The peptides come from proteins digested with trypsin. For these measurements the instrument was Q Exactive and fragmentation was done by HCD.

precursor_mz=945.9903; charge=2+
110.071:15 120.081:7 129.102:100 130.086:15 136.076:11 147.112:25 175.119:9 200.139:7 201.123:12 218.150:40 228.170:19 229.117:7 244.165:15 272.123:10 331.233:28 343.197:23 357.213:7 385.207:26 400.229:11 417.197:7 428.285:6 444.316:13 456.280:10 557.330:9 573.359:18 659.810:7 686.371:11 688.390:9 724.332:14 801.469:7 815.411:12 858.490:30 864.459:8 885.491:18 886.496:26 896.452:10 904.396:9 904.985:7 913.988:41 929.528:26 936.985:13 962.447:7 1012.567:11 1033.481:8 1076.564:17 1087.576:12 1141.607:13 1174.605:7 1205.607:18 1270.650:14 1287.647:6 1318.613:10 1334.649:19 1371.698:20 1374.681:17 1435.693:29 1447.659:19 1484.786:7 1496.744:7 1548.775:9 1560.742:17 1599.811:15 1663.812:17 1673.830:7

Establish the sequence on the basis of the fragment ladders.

The precursor sits at m/z 945.9903 with charge 2+, so the neutral mass is 1889.966 Da.

y ladder (C-terminus first), start = water + proton (19.018):
y1 147.112: +128.094 = K
y2 218.150: +71.038 = A
y3 331.233: +113.083 = L/I
y4 444.316: +113.083 = L/I
y5 573.359: +129.043 = E
y6 688.390: +115.031 = D
y7 801.469: +113.079 = L/I
y8 858.490: +57.021 = G
y9 929.528: +71.038 = A
y10 1076.564: +147.036 = M(+15.99)
y11 1205.607: +129.043 = E
y12 1334.649: +129.042 = E
y13 1435.693: +101.044 = T
y14 1548.775: +113.082 = L/I
y15 1663.812: +115.037 = a mass that would fit D
Final y -> MH+: 227.16 = a gap, perhaps K + V

The b-ion series, read from the N-terminus, with a start of 1.007 (one proton):
b2 228.170: +227.163 = a gap, perhaps K + V
b3 343.197: +115.027 = a mass that would fit D
b4 456.280: +113.083 = L/I
b5 557.330: +101.050 = T
b6 686.371: +129.041 = E
b7 815.411: +129.040 = E
b8 962.447: +147.036 = M(+15.99)
b9 1033.481: +71.034 = A
b ion 1318.613: +285.132 = a gap, perhaps E + R, or V + W
b ion 1447.659: +129.046 = E
b ion 1560.742: +113.083 = L/I
b ion 1673.830: +113.088 = L/I
Final b -> MH+ less water: 199.13 = a gap, perhaps A + K

The steps fix <227.163><115.027>LTEEM(ox)AGLDELLAK, where a mass stands for residues that they leave open. Any L could be I.

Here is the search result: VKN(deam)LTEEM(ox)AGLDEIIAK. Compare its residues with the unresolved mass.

VK accounts for the 227.163 gap (calc. 227.163).
N(deam) accounts for the 115.027 gap (calc. 115.027).
Total: 1889.966 Da calculated, 1889.966 Da from the precursor.

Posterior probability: 0.99
Explained peaks:
  129.102 y1-H2O
  130.086 y1-NH3
  147.112 y1
  200.139 y2-H2O
  201.123 y2-NH3
  218.150 y2
  228.170 b2
  229.117 int N(deam)L
  331.233 y3
  343.197 b3
  357.213 int KN(deam)L
  428.285 a4
  444.316 y4
  456.280 b4
  557.330 b5
  573.359 y5
  659.810 b12^2
  686.371 b6
  688.390 y6
  724.332 b13^2
  801.469 y7
  815.411 b7
  858.490 y8
  864.459 y16-CH4SO^2
  896.452 y16^2
  913.988 parent-CH4SO^2
  929.528 y9
  936.985 parent-H2O^2
  962.447 b8
  1012.567 y10-CH4SO
  1033.481 b9
  1076.564 y10
  1141.607 y11-CH4SO
  1205.607 y11
  1270.650 y12-CH4SO
  1318.613 b12
  1334.649 y12
  1371.698 y13-CH4SO
  1435.693 y13
  1447.659 b13
  1484.786 y14-CH4SO
  1496.744 b14-CH4SO
  1548.775 y14
  1560.742 b14
  1599.811 y15-CH4SO
  1663.812 y15
  1673.830 b15